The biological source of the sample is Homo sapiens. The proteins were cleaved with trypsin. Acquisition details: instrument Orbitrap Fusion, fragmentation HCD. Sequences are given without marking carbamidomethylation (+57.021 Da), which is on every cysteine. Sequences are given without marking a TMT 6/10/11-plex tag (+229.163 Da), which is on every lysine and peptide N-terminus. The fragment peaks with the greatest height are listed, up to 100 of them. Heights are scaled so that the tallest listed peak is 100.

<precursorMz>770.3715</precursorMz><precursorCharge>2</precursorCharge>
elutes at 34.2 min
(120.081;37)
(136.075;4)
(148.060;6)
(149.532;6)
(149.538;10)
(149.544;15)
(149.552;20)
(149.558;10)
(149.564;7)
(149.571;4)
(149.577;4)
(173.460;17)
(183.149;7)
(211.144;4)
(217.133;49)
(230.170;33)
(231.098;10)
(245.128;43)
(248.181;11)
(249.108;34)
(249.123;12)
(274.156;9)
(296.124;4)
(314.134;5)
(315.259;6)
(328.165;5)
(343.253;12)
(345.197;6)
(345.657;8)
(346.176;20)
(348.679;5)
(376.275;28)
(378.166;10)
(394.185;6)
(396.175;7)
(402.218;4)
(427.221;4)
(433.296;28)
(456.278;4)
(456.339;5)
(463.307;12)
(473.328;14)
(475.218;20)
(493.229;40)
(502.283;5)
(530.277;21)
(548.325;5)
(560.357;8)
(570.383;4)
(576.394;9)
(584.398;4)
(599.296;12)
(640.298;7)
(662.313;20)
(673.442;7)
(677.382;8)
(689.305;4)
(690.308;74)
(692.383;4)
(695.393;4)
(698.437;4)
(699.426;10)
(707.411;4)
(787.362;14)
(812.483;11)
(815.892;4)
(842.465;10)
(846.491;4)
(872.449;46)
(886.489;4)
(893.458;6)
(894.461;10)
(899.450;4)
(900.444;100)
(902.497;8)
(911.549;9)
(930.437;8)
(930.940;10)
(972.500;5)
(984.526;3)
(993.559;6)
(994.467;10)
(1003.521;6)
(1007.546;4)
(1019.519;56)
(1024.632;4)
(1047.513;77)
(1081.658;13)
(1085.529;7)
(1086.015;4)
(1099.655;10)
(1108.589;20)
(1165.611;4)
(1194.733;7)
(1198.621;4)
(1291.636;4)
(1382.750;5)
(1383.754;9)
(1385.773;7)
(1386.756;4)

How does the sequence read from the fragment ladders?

The precursor at m/z 770.3715, charge 2+, has a neutral mass of 1538.728 Da.

y series, C-terminal residue first, counted from water plus a proton (19.018):
y1 148.060: +129.042 = E
y2 249.108: +101.048 = T
y3 396.175: +147.067 = F
y4 493.229: +97.054 = P
y5 640.298: +147.069 = F
Remaining mass between the last y ion and MH+: 899.44 = a gap that this step does not resolve

b series, read from the N-terminus, beginning at a proton (1.007):
b1 345.197: +344.190 = D with the terminal +229.16
b2 402.218: +57.021 = G
b3 530.277: +128.059 = Q
b4 690.308: +160.031 = C(+57.02)
b5 787.362: +97.054 = P
b6 900.444: +113.082 = L/I
b7 1047.513: +147.069 = F
b9 1291.636: +244.123 = tentatively F + P, or L/I + M, order unknown
The whole peptide (MH+ - H2O) lies 230.09 above the last b ion, matching tentatively E + T, or M + V, order unknown

The spectrum matches DGQCPLFPFTE, whose calculated mass is 1538.728 Da. The ladders do not distinguish L from I.

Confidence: very high
Peak assignments:
120.081 → Imm-F
148.060 → y1
230.170 → tag ion
231.098 → y2-H2O
249.108 → y2
328.165 → internal PFT-H2O
345.197 → b1
346.176 → internal PFT
378.166 → y3-H2O
396.175 → y3
402.218 → b2
475.218 → y4-H2O
493.229 → y4
502.283 → a3
530.277 → b3
640.298 → y5
662.313 → a4
690.308 → b4
787.362 → b5
872.449 → a6
900.444 → b6
1019.519 → a7
1047.513 → b7
1291.636 → b9